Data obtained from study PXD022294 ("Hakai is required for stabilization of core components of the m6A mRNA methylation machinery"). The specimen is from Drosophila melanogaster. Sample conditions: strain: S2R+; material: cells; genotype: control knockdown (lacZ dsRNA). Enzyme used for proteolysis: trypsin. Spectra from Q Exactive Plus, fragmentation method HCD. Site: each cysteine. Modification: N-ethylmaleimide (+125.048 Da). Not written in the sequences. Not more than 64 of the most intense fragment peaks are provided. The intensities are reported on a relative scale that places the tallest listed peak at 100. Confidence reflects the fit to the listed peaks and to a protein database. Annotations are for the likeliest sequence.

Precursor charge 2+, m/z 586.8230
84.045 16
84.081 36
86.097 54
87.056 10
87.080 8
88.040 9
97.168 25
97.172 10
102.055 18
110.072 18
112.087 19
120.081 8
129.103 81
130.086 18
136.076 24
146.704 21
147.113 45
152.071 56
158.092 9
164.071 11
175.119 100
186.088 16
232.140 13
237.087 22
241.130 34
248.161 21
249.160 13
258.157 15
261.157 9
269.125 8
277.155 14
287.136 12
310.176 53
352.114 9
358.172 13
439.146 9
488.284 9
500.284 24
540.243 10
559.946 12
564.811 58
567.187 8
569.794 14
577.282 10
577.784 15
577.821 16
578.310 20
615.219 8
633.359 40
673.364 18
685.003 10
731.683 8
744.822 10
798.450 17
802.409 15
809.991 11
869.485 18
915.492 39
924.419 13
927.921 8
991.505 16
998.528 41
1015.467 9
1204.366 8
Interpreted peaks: [(175.119, "y1 +R"), (488.284, "y4 +IAE"), (673.364, "y6 +NA"), (802.409, "y7 +E"), (915.492, "y8 +I"), (258.157, "b2 +TR"), (500.284, "b4 +IE"), (798.450, "b7 +NAI"), (869.485, "b8 +A"), (998.528, "b9 +E"), (158.092, "y1-NH3"), (287.136, "y2-NH3"), (358.172, "y3-NH3"), (241.130, "b2-NH3"), (577.821, "prec-H2O 2+"), (578.310, "prec-NH3 2+"), (84.045, "immonium E-H2O"), (86.097, "immonium L/I"), (87.056, "immonium N"), (102.055, "immonium E"), (112.087, "immonium R-NH3")]
Peptide call: TRIENAIAER, probability 99%
Modifications: none
Molecular formula: C48H85N17O17
Calculated monoisotopic mass: 1171.6309 Da
Error: +0.4 ppm
Matched intensity: 39%
Cleavages seen: 7 of 9
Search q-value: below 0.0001
Protein match: Eukaryotic translation initiation factor 3 subunit A (eIF3a, Q9VN25)
Residues: 734-743
Species: Drosophila melanogaster
Measured neutral mass: 1171.631 Da